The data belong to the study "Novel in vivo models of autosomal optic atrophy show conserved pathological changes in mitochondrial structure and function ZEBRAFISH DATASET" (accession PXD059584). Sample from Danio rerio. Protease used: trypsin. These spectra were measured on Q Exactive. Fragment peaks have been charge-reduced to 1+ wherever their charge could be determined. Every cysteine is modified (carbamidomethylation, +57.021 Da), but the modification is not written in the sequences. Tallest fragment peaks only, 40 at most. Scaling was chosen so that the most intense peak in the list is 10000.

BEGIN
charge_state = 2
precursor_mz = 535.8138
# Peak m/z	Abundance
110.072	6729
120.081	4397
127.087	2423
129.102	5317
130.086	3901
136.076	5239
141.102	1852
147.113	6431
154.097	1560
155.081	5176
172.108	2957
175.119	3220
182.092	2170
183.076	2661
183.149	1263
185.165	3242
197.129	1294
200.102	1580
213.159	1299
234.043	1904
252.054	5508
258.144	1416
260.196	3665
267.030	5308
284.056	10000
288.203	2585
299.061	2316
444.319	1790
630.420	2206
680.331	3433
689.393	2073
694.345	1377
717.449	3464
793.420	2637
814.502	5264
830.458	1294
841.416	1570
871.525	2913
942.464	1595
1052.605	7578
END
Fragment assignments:
y1	147.113
y1-H2O	129.102
y8	814.502
y1-NH3	130.086
y2	260.196
y7	717.449
b8-H2O	680.331
a2	172.108
y9	871.525
b2-NH3	183.076
b9-H2O	793.420
y6	630.420
b2-H2O	182.092
y4	444.319
b2	200.102
internal SVA	258.144
Top candidate: QAGPSSVALLK (almost certain)
PTMs: none
Calculated monoisotopic mass: 1069.6132 Da
Bonds covered: 7 of 10
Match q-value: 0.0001
Source protein: Protein disulfide-isomerase (pdia7, Q6NXB9)
Residues: 123-133
Order not shown by the fragments: Q1-A2, S6-V7, A8-L9